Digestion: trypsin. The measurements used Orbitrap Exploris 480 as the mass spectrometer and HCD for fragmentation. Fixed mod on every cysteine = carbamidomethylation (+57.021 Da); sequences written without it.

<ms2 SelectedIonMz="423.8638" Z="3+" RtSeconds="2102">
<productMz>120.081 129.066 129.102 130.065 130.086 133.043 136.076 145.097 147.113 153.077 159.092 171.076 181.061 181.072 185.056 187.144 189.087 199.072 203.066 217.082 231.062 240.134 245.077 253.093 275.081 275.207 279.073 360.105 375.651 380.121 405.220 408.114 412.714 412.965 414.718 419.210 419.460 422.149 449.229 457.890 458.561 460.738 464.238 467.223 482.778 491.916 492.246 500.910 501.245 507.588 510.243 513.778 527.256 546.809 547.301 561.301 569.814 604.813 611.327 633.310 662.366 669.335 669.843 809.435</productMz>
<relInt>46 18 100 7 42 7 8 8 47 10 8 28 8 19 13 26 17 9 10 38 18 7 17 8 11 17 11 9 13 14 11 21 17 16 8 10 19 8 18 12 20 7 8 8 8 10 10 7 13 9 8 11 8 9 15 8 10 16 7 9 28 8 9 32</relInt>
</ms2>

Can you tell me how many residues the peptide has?
It contains 10 residues.

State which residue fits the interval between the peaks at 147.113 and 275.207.
With a residue mass of 128.095, lysine (K) matches the gap of 128.094.

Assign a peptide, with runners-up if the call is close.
{"TDDEFCNIKK": "99%"}

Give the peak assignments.
120.081 -> F immonium, 129.102 -> y1-H2O, 130.086 -> y1-NH3, 133.043 -> C(cam) immonium, 147.113 -> y1, 189.087 -> a2, 199.072 -> b2-H2O, 217.082 -> b2, 275.207 -> y2, 360.105 -> internal DDE, 405.220 -> y6++, 422.149 -> internal FCN, 460.738 -> y7-H2O++, 527.256 -> y8++, 662.366 -> y5, 809.435 -> y6